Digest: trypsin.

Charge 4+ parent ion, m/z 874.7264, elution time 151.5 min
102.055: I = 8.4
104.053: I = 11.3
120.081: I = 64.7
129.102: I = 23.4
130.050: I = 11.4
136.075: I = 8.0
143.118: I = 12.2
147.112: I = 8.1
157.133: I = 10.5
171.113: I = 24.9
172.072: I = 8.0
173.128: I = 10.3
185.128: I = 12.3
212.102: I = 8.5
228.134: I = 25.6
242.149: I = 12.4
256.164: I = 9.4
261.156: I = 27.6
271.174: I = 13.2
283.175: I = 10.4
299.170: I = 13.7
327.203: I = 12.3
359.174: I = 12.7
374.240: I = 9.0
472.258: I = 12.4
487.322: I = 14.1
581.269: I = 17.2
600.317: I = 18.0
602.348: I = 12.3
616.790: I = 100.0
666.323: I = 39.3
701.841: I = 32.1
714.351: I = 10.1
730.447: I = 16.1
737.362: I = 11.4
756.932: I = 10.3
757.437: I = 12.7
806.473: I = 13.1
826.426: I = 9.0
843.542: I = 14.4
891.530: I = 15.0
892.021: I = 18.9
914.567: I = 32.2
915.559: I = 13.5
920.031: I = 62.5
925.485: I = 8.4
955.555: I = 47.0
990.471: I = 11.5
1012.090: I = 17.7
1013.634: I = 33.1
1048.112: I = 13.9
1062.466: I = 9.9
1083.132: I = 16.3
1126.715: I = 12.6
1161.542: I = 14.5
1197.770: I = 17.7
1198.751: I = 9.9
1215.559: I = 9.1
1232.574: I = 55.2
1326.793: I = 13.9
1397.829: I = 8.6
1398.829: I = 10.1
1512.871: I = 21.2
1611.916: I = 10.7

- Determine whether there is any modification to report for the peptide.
  No.

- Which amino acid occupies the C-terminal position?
  K (lysine).

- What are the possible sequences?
  VAGMLQNFEGNAVAAIAGGLVDAEALVALKDLLNK (high)

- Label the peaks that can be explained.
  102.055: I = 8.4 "imm(E)"
104.053: I = 11.3 "imm(M)"
120.081: I = 64.7 "imm(F)"
129.102: I = 23.4 "y1-H2O"
130.050: I = 11.4 "unassigned"
136.075: I = 8.0 "unassigned"
143.118: I = 12.2 "a2"
147.112: I = 8.1 "y1"
157.133: I = 10.5 "AI-CO internal"
171.113: I = 24.9 "b2"
172.072: I = 8.0 "GN internal"
173.128: I = 10.3 "unassigned"
185.128: I = 12.3 "AI internal"
212.102: I = 8.5 "unassigned"
228.134: I = 25.6 "b3"
242.149: I = 12.4 "LQ internal"
256.164: I = 9.4 "AAI internal"
261.156: I = 27.6 "y2"
271.174: I = 13.2 "unassigned"
283.175: I = 10.4 "unassigned"
299.170: I = 13.7 "IAGG internal"
327.203: I = 12.3 "AAIA internal"
359.174: I = 12.7 "b4"
374.240: I = 9.0 "y3"
472.258: I = 12.4 "b5"
487.322: I = 14.1 "y4"
581.269: I = 17.2 "unassigned"
600.317: I = 18.0 "b6"
602.348: I = 12.3 "y5"
616.790: I = 100.0 "unassigned"
666.323: I = 39.3 "unassigned"
701.841: I = 32.1 "unassigned"
714.351: I = 10.1 "b7"
730.447: I = 16.1 "y6"
737.362: I = 11.4 "unassigned"
756.932: I = 10.3 "y14 2+"
757.437: I = 12.7 "y14 2+ isotope"
806.473: I = 13.1 "y15 2+"
826.426: I = 9.0 "unassigned"
843.542: I = 14.4 "y7"
891.530: I = 15.0 "y17 2+"
892.021: I = 18.9 "unassigned"
914.567: I = 32.2 "y8"
915.559: I = 13.5 "unassigned"
920.031: I = 62.5 "y18 2+"
925.485: I = 8.4 "unassigned"
955.555: I = 47.0 "y19 2+"
990.471: I = 11.5 "b9"
1012.090: I = 17.7 "y20 2+"
1013.634: I = 33.1 "y9"
1048.112: I = 13.9 "unassigned"
1062.466: I = 9.9 "unassigned"
1083.132: I = 16.3 "y22 2+"
1126.715: I = 12.6 "y10"
1161.542: I = 14.5 "b11"
1197.770: I = 17.7 "y11"
1198.751: I = 9.9 "unassigned"
1215.559: I = 9.1 "b12-NH3"
1232.574: I = 55.2 "b12"
1326.793: I = 13.9 "y12"
1397.829: I = 8.6 "y13"
1398.829: I = 10.1 "y13 isotope"
1512.871: I = 21.2 "y14"
1611.916: I = 10.7 "y15"